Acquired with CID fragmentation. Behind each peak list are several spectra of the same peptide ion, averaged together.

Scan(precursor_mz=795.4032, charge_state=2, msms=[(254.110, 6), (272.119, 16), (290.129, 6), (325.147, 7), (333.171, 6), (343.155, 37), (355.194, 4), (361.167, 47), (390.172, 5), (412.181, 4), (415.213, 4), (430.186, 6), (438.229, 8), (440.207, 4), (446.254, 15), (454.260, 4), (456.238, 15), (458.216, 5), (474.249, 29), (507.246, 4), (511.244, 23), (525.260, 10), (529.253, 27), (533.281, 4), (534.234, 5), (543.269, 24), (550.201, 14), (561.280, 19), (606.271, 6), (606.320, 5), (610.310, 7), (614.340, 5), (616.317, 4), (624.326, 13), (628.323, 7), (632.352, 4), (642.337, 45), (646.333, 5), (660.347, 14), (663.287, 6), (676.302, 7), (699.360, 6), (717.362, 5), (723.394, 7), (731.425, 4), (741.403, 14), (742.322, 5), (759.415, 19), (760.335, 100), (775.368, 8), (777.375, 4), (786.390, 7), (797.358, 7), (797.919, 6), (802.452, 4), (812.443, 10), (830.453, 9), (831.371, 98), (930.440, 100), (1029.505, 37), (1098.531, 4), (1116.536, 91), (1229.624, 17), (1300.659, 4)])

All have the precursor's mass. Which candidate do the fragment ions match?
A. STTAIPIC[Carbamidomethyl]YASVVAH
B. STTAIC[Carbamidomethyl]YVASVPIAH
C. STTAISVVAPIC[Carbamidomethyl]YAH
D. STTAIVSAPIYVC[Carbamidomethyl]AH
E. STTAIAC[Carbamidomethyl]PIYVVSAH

C (STTAISVVAPIC[Carbamidomethyl]YAH). Matches (b and y ions) = 6 for A, 7 for B, 17 for C, 8 for D and 6 for E.

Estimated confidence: 99%
Peak identities: 272.119 b3-H2O, 290.129 b3, 333.171 a4, 343.155 b4-H2O, 361.167 b4, 390.172 y3, 446.254 a5, 456.238 b5-H2O, 474.249 b5, 533.281 a6, 534.234 internal PIC[Carbamidomethyl]Y, 543.269 b6-H2O, 550.201 y4, 561.280 b6, 632.352 a7, 642.337 b7-H2O, 660.347 b7, 663.287 y5, 731.425 a8, 741.403 b8-H2O, 759.415 b8, 760.335 y6, 786.390 parent-H2O^2, 802.452 a9, 812.443 b9-H2O, 830.453 b9, 831.371 y7, 930.440 y8, 1029.505 y9, 1098.531 y10-H2O, 1116.536 y10, 1229.624 y11, 1300.659 y12